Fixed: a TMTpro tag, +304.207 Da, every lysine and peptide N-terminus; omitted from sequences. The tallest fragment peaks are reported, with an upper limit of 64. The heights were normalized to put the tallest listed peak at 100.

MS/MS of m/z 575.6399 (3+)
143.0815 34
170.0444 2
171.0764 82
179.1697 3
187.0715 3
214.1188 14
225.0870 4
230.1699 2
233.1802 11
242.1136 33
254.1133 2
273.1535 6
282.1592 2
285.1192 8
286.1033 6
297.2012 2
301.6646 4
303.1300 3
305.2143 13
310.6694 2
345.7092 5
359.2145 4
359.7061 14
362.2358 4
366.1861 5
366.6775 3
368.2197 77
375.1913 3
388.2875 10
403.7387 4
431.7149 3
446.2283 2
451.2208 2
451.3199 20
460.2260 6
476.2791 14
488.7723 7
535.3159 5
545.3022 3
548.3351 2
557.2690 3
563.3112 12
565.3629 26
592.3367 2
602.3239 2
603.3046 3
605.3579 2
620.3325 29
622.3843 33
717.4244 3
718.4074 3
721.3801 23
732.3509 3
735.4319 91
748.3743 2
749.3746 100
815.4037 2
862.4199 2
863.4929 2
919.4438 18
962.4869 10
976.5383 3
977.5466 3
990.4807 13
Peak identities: 451.3199 y1 +K; 565.3629 y2 +N; 622.3843 y3 +G; 735.4319 y4 +P[+15.9949]; 368.2197 y4 2+; 403.7387 y5 2+ +A; 863.4929 y6 +G; 976.5383 y7 +P[+15.9949]; 488.7723 y7 2+; 362.2358 b1 +G; 476.2791 b2 +N; 563.3112 b3 +S; 620.3325 b4 +G; 749.3746 b5 +E; 862.4199 b6 +P[+15.9949]; 919.4438 b7 +G; 990.4807 b8 +A; 548.3351 y2-NH3; 605.3579 y3-NH3; 717.4244 y4-H2O; 718.4074 y4-NH3; 359.7061 y4-NH3 2+; 545.3022 b3-H2O; 602.3239 b4-H2O; 603.3046 b4-NH3; 732.3509 b5-NH3; 535.3159 a3; 592.3367 a4; 721.3801 a5; 962.4869 a8; 143.0815 int P[+15.9949]G-CO; 171.0764 int P[+15.9949]G; 187.0715 int GE; 242.1136 int P[+15.9949]GA; 285.1192 int P[+15.9949]GN; 305.2143 intact tag; 977.5466 y7 iso1
Top hit: GNSGEP[+15.9949]GAP[+15.9949]GNK - 90%
Modified residues: oxidation on P6 and oxidation on P9
Elemental formula: C59[13C]14H119N17[15N]4O26
Precursor error: -0.4 ppm
Backbone bonds with an ion: 11 of 11
Source protein: Collagen alpha-1(I) chain (Col1a1, P11087)
Residues: 420-431
Species: Mus musculus
Measured neutral mass: 1723.898 Da
Residues the ladder does not order: none

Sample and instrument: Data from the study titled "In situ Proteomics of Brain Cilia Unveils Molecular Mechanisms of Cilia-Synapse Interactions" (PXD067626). This one is from Mus musculus. The sample: extract: streptavidin-enriched biotinylated proteins; fraction: fraction 3. The protease here was trypsin. Fragmentation method: HCD.